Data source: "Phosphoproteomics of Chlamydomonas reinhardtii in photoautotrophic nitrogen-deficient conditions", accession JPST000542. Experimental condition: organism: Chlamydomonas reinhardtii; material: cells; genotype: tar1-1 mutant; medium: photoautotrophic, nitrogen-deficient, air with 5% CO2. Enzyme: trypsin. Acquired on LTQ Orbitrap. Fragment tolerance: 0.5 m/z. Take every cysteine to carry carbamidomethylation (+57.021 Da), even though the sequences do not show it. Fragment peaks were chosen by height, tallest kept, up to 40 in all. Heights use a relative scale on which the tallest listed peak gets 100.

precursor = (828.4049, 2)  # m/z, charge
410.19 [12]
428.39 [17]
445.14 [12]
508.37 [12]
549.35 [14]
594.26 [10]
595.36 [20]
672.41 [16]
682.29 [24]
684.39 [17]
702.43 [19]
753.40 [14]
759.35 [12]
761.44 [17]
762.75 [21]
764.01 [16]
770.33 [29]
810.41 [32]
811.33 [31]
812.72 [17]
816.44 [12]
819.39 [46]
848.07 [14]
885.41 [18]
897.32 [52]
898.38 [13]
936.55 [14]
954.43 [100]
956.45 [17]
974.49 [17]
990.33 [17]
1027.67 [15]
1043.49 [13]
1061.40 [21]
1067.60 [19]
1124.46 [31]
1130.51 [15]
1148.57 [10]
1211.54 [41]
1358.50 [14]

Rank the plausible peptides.
LLAFSGLGGSASSPS[Phospho]PK (very likely); LLAFSGLGGSASS[Phospho]PSPK (long shot)
These differ only in where the modification sits.

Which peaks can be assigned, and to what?
954.43 y10; 897.32 y9; 819.39 precursor-H2O++; 1211.54 y13; 1124.46 y12; 682.29 y6; 1061.40 b12; 595.36 y5; 702.43 b7; 1067.60 y11; 885.41 b10-H2O; 956.45 b11-H2O; 974.49 b11; 684.39 b7-H2O; 1130.51 b13-H2O; 1358.50 y14; 753.40 y7; 1043.49 b12-H2O; 898.38 y9 isotope; 508.37 y4; 816.44 b9; 759.35 b8; 445.14 b4; 410.19 y4-H3PO4; 1148.57 b13

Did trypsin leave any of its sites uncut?
Missed sites: 0.